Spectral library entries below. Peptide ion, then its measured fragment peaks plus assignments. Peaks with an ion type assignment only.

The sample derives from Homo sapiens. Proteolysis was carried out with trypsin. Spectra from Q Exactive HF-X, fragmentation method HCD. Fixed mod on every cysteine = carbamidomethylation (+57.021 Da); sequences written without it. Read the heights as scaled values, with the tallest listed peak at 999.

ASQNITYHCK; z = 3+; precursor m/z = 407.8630
129.103,999 "y1-H2O"
147.114,293 "y1"
514.270,187 "b5"
130.087,168 "y1-NH3"
159.077,146 "b2"
708.316,142 "y5"
307.145,117 "y2"
131.082,100 "a2"
101.072,93 "immonium Q"
110.072,69 "immonium H"
141.067,62 "b2-H2O"
523.742,60 "y8-NH3^2"
607.266,57 "y4"
523.251,53 "y8-H2O^2"
136.077,50 "immonium Y"
Reliability: near certain

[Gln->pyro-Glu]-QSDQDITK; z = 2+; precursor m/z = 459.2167
129.103,999 "y1-H2O"
147.114,952 "y1"
248.162,824 "y2"
130.087,428 "y1-NH3"
476.274,361 "y4"
171.078,314 "a2"
587.307,243 "y5-NH3"
361.247,181 "y3"
199.073,159 "b2"
331.126,156 "SDQ internal"
181.062,133 "b2-H2O"
230.151,123 "y2-H2O"
314.100,93 "b3"
604.333,90 "y5"
101.072,89 "immonium Q"
296.091,85 "b3-H2O"
557.192,82 "b5"
351.670,75 "y6-NH3^2"
359.122,67 "DQD internal"
Reliability: near certain

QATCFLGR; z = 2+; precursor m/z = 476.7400
467.735,999 "precursor-H2O^2"
175.120,700 "y1"
492.296,694 "y4"
753.376,666 "y6"
232.142,525 "y2"
345.226,476 "y3"
652.331,408 "y5"
182.094,357 "b2-H2O"
133.044,310 "immonium C(cam)"
172.110,204 "a2"
120.082,200 "immonium F"
824.415,152 "y7"
283.145,151 "b3-H2O"
101.072,143 "a1"
183.078,116 "b2-NH3"
262.087,108 "TC internal"
326.666,108 "y5^2"
284.124,107 "b3-NH3"
158.094,105 "y1-NH3"
301.152,85 "b3"
215.116,83 "y2-NH3"
444.153,67 "b4-NH3"
Reliability: near certain